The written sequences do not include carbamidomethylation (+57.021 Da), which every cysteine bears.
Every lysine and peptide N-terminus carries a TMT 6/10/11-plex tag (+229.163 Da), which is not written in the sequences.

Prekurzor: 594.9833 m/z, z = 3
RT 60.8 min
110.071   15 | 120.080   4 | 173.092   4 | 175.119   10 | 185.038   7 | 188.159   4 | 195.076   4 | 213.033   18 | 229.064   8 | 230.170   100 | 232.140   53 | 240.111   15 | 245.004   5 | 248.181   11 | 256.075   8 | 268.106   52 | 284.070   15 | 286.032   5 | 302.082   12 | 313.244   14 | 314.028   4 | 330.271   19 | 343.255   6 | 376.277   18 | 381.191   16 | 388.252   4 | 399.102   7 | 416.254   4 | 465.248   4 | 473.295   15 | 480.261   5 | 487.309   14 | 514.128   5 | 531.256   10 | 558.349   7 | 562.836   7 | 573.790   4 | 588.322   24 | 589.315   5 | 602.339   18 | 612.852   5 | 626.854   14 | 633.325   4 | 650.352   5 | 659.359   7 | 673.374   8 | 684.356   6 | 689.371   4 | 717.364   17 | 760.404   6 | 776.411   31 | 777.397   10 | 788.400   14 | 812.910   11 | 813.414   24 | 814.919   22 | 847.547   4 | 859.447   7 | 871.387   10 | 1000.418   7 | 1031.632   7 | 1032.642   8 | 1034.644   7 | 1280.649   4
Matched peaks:
175.119	y1+
232.140	y2+
531.256	y5+
684.356	y10++
416.254	b1+
650.352	b3+
626.854	b6++
776.411	b9++
388.252	a1+
589.315	parent-NH3+++
120.080	Imm-F
230.170	tag ion
Candidate: WSFMNKPSDGR (prob. 0.99)
Theoretical neutral mass: 1781.9289 Da
Precursor error: -0.4 ppm
Explained intensity: 31%
Residues the ladder does not order: S2-F3, M4-K6, P7-D9

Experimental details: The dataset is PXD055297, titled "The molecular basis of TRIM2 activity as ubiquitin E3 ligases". The study's record names Homo sapiens and Mus musculus. The sample: method: TMT isobaric labelling, high pH reversed-phase fractionation, nanoLC-MS/MS DDA; fraction: fraction 7. Cleavage enzyme: trypsin. Fragmentation method: HCD.